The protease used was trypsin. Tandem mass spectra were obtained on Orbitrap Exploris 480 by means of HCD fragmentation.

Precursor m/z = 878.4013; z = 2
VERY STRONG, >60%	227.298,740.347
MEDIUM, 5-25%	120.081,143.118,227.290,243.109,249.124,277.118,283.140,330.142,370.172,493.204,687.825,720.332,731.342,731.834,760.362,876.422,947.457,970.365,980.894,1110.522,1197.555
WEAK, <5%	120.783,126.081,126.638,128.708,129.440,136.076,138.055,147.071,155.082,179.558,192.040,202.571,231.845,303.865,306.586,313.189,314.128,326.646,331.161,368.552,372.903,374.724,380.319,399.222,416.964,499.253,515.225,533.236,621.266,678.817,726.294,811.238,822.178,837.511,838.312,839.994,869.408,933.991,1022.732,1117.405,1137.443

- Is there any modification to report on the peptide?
  No, there is none to report.

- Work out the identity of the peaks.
  243.11 is y2 +HS; 330.14 is y3 +S; 493.20 is y4 +Y; 621.27 is y5 +Q; 720.33 is y6 +V; 876.42 is y8 +GV; 947.46 is y9 +A; 1110.52 is y10 +Y; 1197.56 is y11 +S; 740.35 is y14 2+ +PGQ; 277.12 is b2 +FE; 731.34 is y14-H2O 2+; 731.83 is y14-NH3 2+; 249.12 is a2; 155.08 is internal-PG; 283.14 is internal-PGQ; 370.17 is internal-PGQS; 533.24 is internal-PGQSY; 120.08 is imm. F; 136.08 is imm. Y

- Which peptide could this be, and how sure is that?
  FEPGQSYAGVVQYSHS (almost certain)

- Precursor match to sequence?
  Calculated m/z: 878.4023; error: -1.1 ppm.

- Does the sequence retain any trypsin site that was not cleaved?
  There are none.